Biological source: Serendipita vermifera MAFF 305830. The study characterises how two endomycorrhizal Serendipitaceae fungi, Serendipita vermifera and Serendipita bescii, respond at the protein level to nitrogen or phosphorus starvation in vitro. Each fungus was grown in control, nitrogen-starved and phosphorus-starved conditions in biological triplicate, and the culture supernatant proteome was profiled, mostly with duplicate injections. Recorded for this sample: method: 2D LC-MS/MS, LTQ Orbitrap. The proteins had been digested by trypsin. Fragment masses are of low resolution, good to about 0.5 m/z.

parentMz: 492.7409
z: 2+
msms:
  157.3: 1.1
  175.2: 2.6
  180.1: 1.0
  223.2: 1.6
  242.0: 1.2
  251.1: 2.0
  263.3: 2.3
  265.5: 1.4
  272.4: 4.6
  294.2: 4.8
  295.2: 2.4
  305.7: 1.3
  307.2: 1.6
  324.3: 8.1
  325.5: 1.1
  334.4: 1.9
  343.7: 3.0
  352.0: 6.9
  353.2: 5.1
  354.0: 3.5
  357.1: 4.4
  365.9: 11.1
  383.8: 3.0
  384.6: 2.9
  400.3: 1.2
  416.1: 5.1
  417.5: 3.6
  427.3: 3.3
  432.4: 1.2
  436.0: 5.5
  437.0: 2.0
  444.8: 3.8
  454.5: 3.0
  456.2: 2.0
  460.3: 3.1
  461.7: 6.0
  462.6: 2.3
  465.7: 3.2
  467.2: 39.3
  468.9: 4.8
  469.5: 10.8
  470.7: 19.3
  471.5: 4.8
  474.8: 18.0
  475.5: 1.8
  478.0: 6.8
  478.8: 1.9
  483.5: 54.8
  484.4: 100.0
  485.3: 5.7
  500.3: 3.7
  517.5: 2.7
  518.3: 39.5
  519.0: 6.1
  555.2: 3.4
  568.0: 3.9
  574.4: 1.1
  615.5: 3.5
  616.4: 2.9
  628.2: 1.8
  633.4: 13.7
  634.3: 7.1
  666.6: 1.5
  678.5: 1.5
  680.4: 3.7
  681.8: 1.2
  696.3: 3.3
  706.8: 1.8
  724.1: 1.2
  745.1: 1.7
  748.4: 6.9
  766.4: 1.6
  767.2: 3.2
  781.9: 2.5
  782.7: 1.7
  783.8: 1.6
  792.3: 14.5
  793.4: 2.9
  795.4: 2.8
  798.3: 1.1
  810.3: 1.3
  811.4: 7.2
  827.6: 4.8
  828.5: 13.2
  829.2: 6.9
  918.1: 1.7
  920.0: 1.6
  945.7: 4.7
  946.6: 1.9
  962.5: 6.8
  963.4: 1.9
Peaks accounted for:
y1	175.2
y4	518.3
y5	633.4
b3	352.0
b4	467.2
b6	696.3
y4-18	500.3
b7-18	792.3
a3	324.3
precursor-18^2	483.5
y5+i	634.3
Leading candidate: SLEDTKNR with a sodium ion in place of a proton (+21.982 Da) (unlocalised) (90%)
Source protein: Keratin, type I cytoskeletal 9 (KRT9, P35527)
Protein positions: 397-404
Neutral mass: 983.467 Da